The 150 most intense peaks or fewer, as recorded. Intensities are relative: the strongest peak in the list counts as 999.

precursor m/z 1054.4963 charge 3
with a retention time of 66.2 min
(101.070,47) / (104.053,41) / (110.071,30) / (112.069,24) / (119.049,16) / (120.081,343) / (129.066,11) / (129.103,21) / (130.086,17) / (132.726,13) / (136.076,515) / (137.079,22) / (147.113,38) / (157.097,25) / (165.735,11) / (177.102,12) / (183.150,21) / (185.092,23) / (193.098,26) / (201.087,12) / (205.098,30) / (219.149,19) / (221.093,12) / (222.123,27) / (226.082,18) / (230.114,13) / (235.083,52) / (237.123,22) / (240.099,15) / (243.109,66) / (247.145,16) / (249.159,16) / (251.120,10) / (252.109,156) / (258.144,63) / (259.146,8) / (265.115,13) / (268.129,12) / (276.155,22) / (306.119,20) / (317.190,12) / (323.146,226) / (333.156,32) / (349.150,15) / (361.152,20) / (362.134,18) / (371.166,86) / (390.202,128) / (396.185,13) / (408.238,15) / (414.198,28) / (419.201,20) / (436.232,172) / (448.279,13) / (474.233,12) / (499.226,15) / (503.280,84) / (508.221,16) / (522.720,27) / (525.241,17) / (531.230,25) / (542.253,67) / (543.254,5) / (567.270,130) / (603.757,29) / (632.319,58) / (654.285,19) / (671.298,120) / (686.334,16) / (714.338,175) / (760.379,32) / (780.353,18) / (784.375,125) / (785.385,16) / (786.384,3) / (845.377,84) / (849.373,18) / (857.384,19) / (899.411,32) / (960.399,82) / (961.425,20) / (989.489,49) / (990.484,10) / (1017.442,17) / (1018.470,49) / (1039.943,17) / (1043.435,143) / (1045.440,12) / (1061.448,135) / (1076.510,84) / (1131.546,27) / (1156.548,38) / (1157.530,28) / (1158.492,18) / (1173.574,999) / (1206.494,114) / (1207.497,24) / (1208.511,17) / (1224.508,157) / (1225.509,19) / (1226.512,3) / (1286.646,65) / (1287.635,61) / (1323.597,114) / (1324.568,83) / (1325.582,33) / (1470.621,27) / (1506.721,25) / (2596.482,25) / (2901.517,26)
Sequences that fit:
1. NHALMFMDTYVFGQGYLPSTQQEINEK (secure, 99%)
Modified residues: none
Chemical formula: C141H209N35O44S2
Mass error: +1.2 ppm
Share of listed intensity explained: 81%
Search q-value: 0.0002
From protein: Lipoprotein (TPE_2481, S6A1W7)
Protein positions: 378-404
Observed mass: 3160.467 Da
Stretches of unproven order: N1-H2, F12-Q14, G15-Y16, T20-Q21
Fragment annotation:
147.113	y1 +K
276.155	y2 +E
390.202	y3 +N
503.280	y4 +I
632.319	y5 +E
760.379	y6 +Q
989.489	y8 +TQ
1076.510	y9 +S
1173.574	y10 +P
1286.646	y11 +L
1506.721	y13 +GY
252.109	b2 +NH
323.146	b3 +A
436.232	b4 +L
567.270	b5 +M
714.338	b6 +F
845.377	b7 +M
960.399	b8 +D
1061.448	b9 +T
531.230	b9^2
1224.508	b10 +Y
1323.597	b11 +V
129.103	y1-18
130.086	y1-17
258.144	y2-18
1156.548	y10-17
235.083	b2-17
306.119	b3-17
419.201	b4-17
1043.435	b9-18
522.720	b9-17^2
1206.494	b10-18
603.757	b10-18^2
157.097	PS-28 internal
177.102	FG-28 internal
185.092	PS internal
193.098	GY-28 internal
205.098	FG internal
219.149	VF-28 internal
221.093	GY internal
230.114	TQ internal
243.109	GQG internal
247.145	VF internal
333.156	FGQ internal
349.150	QGY internal
414.198	PSTQ internal
542.253	PSTQQ internal
671.298	PSTQQE internal
101.070	Imm-Q
104.053	Imm-M
110.071	Imm-H
120.081	Imm-F
136.076	Imm-Y
137.079	Imm-Y iso1
259.146	y2-18 iso1
543.254	PSTQQ internal iso1
990.484	y8 iso1
1207.497	b10-18 iso1
1225.509	b10 iso1
1226.512	b10 iso2

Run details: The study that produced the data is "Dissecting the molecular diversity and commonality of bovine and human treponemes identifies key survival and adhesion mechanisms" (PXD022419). Sample conditions: organism: Treponema pedis; material: cell pellet. Digest: trypsin. The spectra were recorded on Q Exactive.